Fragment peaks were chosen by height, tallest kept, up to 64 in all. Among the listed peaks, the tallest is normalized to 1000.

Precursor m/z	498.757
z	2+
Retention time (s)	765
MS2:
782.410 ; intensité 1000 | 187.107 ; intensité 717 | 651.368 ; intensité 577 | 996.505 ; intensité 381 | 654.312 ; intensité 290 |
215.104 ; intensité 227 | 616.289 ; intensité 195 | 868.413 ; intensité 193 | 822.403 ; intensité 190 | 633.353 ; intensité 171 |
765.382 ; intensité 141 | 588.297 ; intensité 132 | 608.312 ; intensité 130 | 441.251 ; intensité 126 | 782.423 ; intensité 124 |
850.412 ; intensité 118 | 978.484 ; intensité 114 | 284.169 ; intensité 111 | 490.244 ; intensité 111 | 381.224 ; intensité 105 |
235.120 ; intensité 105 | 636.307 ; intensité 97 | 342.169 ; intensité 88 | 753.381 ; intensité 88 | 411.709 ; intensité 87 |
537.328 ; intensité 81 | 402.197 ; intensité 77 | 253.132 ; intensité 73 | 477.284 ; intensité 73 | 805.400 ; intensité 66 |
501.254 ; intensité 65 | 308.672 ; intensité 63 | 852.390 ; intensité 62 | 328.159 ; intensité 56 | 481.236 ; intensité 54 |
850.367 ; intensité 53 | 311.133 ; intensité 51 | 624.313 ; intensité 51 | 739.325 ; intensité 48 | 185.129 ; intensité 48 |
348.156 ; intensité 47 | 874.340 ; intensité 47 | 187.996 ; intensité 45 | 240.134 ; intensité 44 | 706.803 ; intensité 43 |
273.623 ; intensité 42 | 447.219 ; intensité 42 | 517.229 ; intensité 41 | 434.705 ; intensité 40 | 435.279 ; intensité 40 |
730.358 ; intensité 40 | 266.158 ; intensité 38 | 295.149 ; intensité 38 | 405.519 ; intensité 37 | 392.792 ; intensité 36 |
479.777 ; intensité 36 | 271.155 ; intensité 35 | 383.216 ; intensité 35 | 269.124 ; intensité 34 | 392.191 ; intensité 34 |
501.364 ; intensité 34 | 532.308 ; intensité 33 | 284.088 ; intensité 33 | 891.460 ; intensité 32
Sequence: DVMNRPHK
Estimated confidence: very high, 99%
Lower-ranked matches: none found
Cleavages seen: 6 of 7
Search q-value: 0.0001
Organism: Rattus norvegicus
Order taken from the database: D1-V2
Peaks accounted for:
284.17 y(2) +HK
381.22 y(3) +P
537.33 y(4) +R
651.37 y(5) +N
782.41 y(6) +M
215.10 b(2) +DV
616.29 b(5) +MNR
850.41 b(7) +PH
765.38 y(6)-NH3
187.11 a(2)
588.30 a(5)
822.40 a(7)
490.24 parent-NH3++
996.51 parent
235.12 PH internal

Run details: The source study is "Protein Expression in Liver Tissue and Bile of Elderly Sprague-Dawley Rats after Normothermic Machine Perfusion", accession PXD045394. Sample from Rattus norvegicus. Conditions of this sample: strain: Sprague-Dawley; material: liver tissue. Protein digestion was performed with trypsin. MS instrument: impact II.